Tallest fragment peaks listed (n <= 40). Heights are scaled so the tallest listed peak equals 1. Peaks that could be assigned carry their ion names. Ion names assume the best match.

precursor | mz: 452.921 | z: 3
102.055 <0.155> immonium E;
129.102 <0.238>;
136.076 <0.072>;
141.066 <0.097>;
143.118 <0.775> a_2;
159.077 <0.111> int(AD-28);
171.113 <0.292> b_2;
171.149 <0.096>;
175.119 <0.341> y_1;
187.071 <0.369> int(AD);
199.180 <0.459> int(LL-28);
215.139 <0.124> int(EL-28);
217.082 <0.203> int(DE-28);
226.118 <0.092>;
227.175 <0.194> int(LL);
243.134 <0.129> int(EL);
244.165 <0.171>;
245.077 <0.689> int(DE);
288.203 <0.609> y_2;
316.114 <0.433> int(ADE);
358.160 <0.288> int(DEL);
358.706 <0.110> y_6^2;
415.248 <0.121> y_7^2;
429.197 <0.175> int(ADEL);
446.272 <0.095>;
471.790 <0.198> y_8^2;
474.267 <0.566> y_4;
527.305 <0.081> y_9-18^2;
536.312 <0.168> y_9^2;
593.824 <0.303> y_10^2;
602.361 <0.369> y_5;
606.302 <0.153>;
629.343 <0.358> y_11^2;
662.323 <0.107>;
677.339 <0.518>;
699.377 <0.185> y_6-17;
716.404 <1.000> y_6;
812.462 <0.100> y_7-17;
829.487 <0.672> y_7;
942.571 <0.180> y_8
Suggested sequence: VADELLNKGEIR - very strong, 99%
Bond coverage: 10 of 11; Order taken from the database: G9-E10

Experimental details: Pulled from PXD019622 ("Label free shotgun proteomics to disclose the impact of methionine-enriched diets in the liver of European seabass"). The biological source of the sample is Dicentrarchus labrax. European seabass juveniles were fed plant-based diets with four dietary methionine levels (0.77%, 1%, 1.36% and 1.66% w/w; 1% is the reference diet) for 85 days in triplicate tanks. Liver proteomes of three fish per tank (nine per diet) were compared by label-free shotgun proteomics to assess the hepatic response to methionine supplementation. Sample conditions: material: liver; time: 85 days of feeding. Proteolytic enzyme: trypsin. MS instrument: Q Exactive.